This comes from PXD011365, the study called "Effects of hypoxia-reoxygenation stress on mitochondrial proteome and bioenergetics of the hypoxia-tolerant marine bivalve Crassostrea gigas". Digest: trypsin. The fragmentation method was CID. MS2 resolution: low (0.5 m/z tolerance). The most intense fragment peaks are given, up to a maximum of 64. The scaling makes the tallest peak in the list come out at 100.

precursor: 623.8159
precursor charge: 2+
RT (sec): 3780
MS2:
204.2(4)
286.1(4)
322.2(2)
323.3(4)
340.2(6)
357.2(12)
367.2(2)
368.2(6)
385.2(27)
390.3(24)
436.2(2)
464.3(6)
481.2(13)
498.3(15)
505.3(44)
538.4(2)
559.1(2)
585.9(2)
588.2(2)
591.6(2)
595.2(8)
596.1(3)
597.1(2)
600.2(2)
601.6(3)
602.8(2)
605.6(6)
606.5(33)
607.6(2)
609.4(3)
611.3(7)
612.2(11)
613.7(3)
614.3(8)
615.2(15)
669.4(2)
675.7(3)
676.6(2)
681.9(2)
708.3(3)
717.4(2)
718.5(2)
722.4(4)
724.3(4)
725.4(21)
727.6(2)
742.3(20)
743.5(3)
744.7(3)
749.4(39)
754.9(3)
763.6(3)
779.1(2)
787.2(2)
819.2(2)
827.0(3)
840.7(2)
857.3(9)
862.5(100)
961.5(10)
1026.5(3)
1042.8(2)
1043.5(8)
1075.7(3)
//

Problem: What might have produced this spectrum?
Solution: {"GNNVLMIDWGK": "99%"}

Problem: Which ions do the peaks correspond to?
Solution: y2 (204.2), b3 (286.1), a4 (357.2), b4-H2O (367.2), b4-NH3 (368.2), b4 (385.2), y3 (390.3), b5-NH3 or y8++ (481.2), b5 (498.3), y4 (505.3), y9++ (538.4), y10++ (595.2), b6-H2O (611.3), b6-NH3 (612.2), b7-NH3 (725.4), b7 (742.3), b7 isotope (743.5), y6 (749.4), b8 (857.3), y7 (862.5), y8 (961.5), b9-NH3 (1026.5), b9 (1043.5), y9 (1075.7)

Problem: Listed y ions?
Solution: y2, y3, y4, y6, y7, y8, y9 and y10.